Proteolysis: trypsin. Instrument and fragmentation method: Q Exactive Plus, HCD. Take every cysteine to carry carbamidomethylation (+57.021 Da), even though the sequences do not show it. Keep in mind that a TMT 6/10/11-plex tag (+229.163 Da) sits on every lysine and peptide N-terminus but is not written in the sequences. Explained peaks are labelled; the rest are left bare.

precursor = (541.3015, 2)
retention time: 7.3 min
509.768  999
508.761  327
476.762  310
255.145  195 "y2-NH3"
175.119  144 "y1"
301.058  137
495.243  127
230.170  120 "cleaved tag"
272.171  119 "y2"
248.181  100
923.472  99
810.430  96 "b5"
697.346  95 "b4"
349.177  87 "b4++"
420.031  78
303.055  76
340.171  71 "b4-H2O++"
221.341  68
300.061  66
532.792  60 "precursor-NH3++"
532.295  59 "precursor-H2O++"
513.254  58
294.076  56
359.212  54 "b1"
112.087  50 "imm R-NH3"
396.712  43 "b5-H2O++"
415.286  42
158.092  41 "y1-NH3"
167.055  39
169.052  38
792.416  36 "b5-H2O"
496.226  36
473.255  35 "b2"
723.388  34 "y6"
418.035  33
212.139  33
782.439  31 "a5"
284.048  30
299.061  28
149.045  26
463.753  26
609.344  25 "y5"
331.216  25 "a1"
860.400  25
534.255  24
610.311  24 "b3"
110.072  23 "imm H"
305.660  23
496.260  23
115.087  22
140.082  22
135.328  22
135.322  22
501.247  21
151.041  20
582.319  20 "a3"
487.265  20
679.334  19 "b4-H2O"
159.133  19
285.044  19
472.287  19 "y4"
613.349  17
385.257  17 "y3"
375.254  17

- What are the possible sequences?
  1. ENHSIPR: 99%

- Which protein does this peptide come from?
  Ribonuclease R (rnr, A0ABX6N9Z5), residues 227 to 233.

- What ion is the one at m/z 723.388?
  It is y6 at m/z 723.388: the last 6 residues (NHSIPR), charge 1+.

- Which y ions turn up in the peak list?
  y1, y2, y3, y4, y5 and y6.